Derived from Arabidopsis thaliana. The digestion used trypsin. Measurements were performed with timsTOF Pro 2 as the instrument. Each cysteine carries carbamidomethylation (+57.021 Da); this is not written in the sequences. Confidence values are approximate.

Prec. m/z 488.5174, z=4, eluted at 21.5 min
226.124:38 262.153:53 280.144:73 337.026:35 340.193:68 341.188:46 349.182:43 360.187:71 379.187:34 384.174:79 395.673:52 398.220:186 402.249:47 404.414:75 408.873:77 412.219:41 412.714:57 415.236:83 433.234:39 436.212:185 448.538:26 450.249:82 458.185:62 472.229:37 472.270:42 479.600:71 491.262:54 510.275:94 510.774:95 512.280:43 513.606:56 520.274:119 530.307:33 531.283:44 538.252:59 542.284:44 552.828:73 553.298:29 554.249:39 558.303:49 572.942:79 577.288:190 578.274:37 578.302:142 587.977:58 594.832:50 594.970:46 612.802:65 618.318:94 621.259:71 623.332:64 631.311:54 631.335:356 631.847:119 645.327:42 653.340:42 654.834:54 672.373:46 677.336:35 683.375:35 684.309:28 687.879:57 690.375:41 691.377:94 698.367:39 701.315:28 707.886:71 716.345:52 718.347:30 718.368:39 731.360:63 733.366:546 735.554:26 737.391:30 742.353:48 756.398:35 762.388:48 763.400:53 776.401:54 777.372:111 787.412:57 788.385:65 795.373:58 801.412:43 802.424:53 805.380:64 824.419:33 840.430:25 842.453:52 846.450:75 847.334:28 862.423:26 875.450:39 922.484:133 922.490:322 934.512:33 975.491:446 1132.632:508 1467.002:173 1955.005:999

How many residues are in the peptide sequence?
19 residues in total.

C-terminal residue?
Residue: lysine (K).

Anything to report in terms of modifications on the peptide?
The answer is no.

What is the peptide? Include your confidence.
  RVGGSTHQVPIEIGSTQGK [secure]

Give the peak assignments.
1132.632 (b11), 631.335 (b12 2+), 577.288 (y6), 922.484 (b9), 520.274 (y5), 510.774 (b10 2+ iso1), 510.275 (b10 2+), 415.236 (y4-H2O), 280.144 (y6-H2O 2+), 707.886 (b14-NH3 2+), 687.879 (b13 2+), 558.303 (b6), 672.373 (y7-H2O), 801.412 (y8-H2O), 412.219 (b8 2+), 690.375 (y7), 433.234 (y4), 677.336 (b7-H2O), 530.307 (a6)

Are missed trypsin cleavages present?
1, on the C-terminal side of R1.